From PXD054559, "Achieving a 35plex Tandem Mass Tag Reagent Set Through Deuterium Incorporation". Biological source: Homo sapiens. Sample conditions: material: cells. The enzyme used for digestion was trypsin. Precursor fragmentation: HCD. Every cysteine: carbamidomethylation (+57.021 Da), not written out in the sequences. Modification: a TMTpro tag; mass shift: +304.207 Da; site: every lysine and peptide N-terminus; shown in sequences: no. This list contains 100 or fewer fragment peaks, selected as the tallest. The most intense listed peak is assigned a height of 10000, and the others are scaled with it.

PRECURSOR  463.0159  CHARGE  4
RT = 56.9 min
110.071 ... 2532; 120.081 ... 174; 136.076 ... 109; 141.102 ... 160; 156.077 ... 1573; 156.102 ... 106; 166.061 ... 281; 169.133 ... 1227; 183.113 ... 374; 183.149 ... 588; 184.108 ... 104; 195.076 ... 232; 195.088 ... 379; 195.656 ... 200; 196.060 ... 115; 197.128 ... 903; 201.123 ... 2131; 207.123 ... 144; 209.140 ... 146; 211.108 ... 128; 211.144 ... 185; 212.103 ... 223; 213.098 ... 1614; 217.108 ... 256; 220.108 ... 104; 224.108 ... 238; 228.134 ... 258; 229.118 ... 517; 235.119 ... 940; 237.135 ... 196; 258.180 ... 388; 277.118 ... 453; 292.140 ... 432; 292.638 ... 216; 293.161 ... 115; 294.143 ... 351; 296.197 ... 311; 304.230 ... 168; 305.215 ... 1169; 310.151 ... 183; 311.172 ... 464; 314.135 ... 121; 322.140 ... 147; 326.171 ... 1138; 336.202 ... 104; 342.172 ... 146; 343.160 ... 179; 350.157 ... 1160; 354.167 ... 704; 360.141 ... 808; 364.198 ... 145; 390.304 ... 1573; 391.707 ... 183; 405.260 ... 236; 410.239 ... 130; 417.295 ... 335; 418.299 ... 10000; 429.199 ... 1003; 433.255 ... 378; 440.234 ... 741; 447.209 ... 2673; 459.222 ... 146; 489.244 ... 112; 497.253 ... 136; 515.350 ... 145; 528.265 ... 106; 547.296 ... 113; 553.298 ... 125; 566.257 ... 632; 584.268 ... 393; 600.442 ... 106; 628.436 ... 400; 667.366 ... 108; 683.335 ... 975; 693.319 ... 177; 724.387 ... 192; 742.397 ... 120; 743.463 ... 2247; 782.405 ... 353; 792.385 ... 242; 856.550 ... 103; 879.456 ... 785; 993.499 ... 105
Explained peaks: y1 (156.077) | y2 (213.098) | y3 (350.157) | y4 (447.209) | y4^2 (224.108) | y5 (584.268) | y5^2 (292.638) | y6 (683.335) | y6^2 (342.172) | y7 (782.405) | y7^2 (391.707) | y8 (879.456) | y8^2 (440.234) | y9 (993.499) | y9^2 (497.253) | b1 (418.299) | b2 (515.350) | b3 (628.436) | b4 (743.463) | b5 (856.550) | y2-H2O (195.088) | y4-H2O (429.199) | a1 (390.304) | a3 (600.442) | internal PV-CO (169.133) | internal PL-CO (183.149) | internal NP-CO (184.108) | internal PV (197.128) | internal LD-CO (201.123) | internal HP-CO (207.123) | internal VH-CO (209.140) | internal PL (211.144) | internal NP (212.103) | internal IN (228.134) | internal LD (229.118) | internal HP (235.119) | internal VH (237.135) | internal PHG (292.140) | internal PVV (296.197) | internal NPV (311.172) | internal PLD (326.171) | internal VVH (336.202) | internal DIN (343.160) | internal NPVV (410.239) | internal PVVH (433.255) | internal PLDIN (553.298) | internal PVVHPH (667.366) | imm(H) (110.071) | tag ion (305.215)
Peptide: LPLDINPVVHPHGH - very strong, 99%
Modifications: only the fixed ones | Molecular formula: C79[13C]7H134N22[15N]2O21 | Monoisotopic mass: 1848.0331 Da | Bonds covered: 13 of 13 | Specificity: one end was not made by the enzyme